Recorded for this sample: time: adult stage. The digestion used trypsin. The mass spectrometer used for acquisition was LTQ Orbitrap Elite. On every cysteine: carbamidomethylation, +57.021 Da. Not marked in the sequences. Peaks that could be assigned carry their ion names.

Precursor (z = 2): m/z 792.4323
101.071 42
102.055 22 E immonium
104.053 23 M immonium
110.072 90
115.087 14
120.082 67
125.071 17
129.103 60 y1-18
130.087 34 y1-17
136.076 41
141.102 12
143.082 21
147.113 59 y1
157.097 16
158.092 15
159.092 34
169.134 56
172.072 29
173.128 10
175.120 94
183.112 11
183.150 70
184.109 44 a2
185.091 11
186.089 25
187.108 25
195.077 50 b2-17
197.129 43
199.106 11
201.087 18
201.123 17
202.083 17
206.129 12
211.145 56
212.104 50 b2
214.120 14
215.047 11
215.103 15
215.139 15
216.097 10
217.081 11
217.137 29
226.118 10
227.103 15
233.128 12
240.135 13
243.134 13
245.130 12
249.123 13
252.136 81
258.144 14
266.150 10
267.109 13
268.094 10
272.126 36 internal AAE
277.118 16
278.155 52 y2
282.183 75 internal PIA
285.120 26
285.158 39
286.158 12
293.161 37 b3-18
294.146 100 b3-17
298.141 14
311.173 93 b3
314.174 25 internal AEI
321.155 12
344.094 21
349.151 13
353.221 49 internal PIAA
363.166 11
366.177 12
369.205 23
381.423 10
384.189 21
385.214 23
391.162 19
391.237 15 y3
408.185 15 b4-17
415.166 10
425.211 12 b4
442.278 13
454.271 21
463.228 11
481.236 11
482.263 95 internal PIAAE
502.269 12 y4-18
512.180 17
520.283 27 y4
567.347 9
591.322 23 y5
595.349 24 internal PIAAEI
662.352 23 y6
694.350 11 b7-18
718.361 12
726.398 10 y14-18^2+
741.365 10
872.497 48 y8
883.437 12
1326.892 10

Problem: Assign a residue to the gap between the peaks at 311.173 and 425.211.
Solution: A residue mass of 114.043, that of asparagine (N), matches the observed gap of 114.038.

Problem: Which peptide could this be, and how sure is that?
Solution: NPVNSTVPIAAEIMK
Match confidence: near certain

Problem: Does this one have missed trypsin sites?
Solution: Zero missed sites.

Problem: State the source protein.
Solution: Malate dehydrogenase (CSKR_103326, A0A8T1MUI6, Clonorchis sinensis), residues 143 to 157; number of other genes with the same peptide: 2.

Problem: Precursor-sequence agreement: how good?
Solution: Against the calculated m/z of 792.4267, the error is +7.0 ppm.

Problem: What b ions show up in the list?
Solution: b2, b3 and b4.